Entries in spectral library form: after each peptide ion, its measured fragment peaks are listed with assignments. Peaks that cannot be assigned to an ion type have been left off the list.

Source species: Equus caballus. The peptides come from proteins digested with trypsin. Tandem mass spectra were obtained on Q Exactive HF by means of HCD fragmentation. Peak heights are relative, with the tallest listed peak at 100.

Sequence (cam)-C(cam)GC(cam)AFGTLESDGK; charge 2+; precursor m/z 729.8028
120.081 35 immonium F
129.102 82 y1-H2O+
130.087 20 y1-NH3+
133.043 27 immonium C(cam)
147.113 32 y1+
159.075 18 internal-GT
186.123 17 y2-H2O+
190.065 38 a1+
204.135 61 y2+
247.085 30 a2+
275.081 71 b2+
319.162 18 y3+
406.193 65 y4+
407.116 18 a3+
435.112 46 b3+
506.148 39 b4+
517.219 14 y5-H2O+
535.235 35 y5+
648.322 28 y6+
749.370 23 y7+
788.381 17 y8-H2O+
806.388 100 y8+
953.458 77 y9+
1024.494 44 y10+
1184.530 19 y11+
1241.561 23 y12+
P(correct): 0.90

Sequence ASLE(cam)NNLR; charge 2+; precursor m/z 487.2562
131.081 27 a2+
141.066 11 b2-H2O+
158.092 10 y1-NH3+
159.076 64 b2+
173.129 41 internal-SL-CO
175.119 49 y1+
183.113 9 internal-SL-H2O
201.124 21 internal-SL
244.165 17 a3+
254.149 13 b3-H2O+
272.160 10 b3+
288.203 10 y2+
300.156 9 internal-LE(cam)
402.245 12 y3+
499.262 9 y4-NH3+
516.289 80 y4+
685.328 7 y5-NH3+
702.352 100 y5+
815.435 45 y6+
902.464 13 y7+
P(correct): 0.90

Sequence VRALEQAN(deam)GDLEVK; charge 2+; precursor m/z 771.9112
101.071 9 immonium Q
102.055 15 immonium E
129.102 81 y1-H2O+
130.086 38 y1-NH3+
147.113 78 y1+
228.171 20 y2-H2O+
239.150 10 b2-NH3+
243.133 16 internal-LE
246.181 83 y2+
288.084 14 internal-N(deam)GD
357.214 17 y3-H2O+
375.224 11 y3+
488.311 32 y4+
528.261 19 b10++
569.340 19 b5+
660.356 29 y6+
697.397 20 b6+
768.434 31 b7+
775.382 16 y7+
883.463 73 b8+
940.488 12 b9+
1055.511 95 b10+
1168.594 22 b11+
1269.631 20 y12-H2O+
1297.639 100 b12+
1368.706 15 a13+
1396.707 22 b13+
P(correct): 0.99